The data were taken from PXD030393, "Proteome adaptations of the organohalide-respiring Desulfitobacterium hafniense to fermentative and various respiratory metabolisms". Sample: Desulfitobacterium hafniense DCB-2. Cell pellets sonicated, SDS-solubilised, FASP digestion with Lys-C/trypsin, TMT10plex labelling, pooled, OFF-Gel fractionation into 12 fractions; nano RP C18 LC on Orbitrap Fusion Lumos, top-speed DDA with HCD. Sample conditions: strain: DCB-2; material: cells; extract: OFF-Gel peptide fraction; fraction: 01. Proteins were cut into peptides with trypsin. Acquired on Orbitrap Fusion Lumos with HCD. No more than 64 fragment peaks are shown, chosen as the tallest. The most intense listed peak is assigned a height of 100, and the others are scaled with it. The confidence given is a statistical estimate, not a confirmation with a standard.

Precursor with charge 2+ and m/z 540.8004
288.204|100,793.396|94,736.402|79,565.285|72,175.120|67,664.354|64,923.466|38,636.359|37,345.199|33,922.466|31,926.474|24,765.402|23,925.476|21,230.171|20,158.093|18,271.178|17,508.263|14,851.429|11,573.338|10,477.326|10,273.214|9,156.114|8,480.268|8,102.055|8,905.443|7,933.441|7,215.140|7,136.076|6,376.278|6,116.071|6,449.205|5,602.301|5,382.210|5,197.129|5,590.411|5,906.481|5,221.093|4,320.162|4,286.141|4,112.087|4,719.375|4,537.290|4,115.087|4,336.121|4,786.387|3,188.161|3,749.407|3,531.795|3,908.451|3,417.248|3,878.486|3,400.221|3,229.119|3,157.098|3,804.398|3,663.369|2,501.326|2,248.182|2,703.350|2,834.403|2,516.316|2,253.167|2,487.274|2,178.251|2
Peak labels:
  175.120 y1+
  288.204 y2+
  417.248 y3+
  516.316 y4+
  573.338 y5+
  736.402 y6+
  345.199 b1+
  508.263 b2+
  565.285 b3+
  664.354 b4+
  793.396 b5+
  906.481 b6+
  158.093 y1-NH3+
  271.178 y2-NH3+
  400.221 y3-NH3+
  719.375 y6-NH3+
  480.268 a2+
  537.290 a3+
  636.359 a4+
  765.402 a5+
  878.486 a6+
  531.795 parent-H2O++
  157.098 int. GV
  221.093 int. YG
  229.119 int. VE
  286.141 int. GVE
  320.162 int. YGV
  449.205 int. YGVE
  102.055 imm E
  112.087 imm R-NH3
  136.076 imm Y
  230.171 whole tag
Proposed peptide: [TMT6plex]-DYGVEIR [0.99]
PTMs: a TMT 6/10/11-plex tag on the N-terminus
Monoisotopic mass: 1079.5814 Da
Error: +4.5 ppm
Intensity explained: 75%
Order taken from the database: none